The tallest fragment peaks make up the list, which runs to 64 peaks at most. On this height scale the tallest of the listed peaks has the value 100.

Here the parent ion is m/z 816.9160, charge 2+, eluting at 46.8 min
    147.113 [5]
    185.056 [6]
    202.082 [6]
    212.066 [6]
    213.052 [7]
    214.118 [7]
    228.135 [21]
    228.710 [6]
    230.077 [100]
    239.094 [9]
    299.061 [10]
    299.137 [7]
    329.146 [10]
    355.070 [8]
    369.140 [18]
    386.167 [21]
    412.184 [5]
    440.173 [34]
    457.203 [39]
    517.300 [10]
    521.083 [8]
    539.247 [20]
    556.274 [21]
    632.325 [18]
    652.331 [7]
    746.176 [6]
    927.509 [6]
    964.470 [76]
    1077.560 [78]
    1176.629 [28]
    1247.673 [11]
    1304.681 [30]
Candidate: DNVGAVIFGQDQEIK (high, 98%)
Explained intensity: 89%
Cleavages seen: 9 of 14
Species: Caulobacter vibrioides
Peaks accounted for:
    147.113 [5] y1
    185.056 [6] ?
    202.082 [6] a2
    212.066 [6] b2-18
    213.052 [7] b2-17
    214.118 [7] NV internal
    228.135 [21] VGA internal
    228.710 [6] ?
    230.077 [100] b2
    239.094 [9] ?
    299.061 [10] ?
    299.137 [7] ?
    329.146 [10] b3
    355.070 [8] ?
    369.140 [18] b4-17
    386.167 [21] b4
    412.184 [5] ?
    440.173 [34] b5-17
    457.203 [39] b5
    517.300 [10] y4
    521.083 [8] ?
    539.247 [20] b6-17
    556.274 [21] b6
    632.325 [18] y5
    652.331 [7] b7-17
    746.176 [6] ?
    927.509 [6] ?
    964.470 [76] y8
    1077.560 [78] y9
    1176.629 [28] y10
    1247.673 [11] y11
    1304.681 [30] y12

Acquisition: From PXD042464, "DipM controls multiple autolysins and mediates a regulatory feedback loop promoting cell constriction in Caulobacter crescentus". Organism of origin: Caulobacter vibrioides. The sample: strain: NA1000 derivative; material: cells; extract: anti-FLAG co-immunoprecipitation after formaldehyde crosslinking. Enzymatic digestion was performed using trypsin. Spectra were recorded on Q Exactive Plus using HCD fragmentation.